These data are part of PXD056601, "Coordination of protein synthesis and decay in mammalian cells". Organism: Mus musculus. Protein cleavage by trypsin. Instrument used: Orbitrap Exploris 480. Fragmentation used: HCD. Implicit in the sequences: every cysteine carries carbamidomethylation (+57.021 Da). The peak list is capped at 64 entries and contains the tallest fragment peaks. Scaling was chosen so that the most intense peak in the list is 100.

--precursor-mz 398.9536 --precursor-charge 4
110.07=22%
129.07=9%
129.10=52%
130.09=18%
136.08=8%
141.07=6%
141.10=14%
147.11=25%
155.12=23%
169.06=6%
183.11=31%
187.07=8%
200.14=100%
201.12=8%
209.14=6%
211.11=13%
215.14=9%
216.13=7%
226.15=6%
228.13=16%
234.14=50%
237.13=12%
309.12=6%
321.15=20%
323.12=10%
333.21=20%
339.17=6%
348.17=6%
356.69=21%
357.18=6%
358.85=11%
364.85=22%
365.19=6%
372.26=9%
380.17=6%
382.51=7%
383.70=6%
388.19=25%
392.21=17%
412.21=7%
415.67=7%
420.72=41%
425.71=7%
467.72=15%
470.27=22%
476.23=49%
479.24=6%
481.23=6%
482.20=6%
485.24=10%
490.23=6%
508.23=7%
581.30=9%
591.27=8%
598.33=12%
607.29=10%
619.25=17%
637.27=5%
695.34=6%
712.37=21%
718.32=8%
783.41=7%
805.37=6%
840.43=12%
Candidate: LRDEDDADYKPKK (uncertain)
Neutral mass: 1591.785 Da
Assigned peaks:
mz,ion
129.10,y1-H2O
147.11,y1
130.09,y1-NH3
372.26,y3
136.08,immonium Y
Probably co-isolated: NLEGANQHVSK, charge 3, m/z 399.54; its peaks: b2 228.13, y2 234.14, y3 333.21, y4 470.27, b5 485.24, y5 598.33, y7 783.41, y8 840.43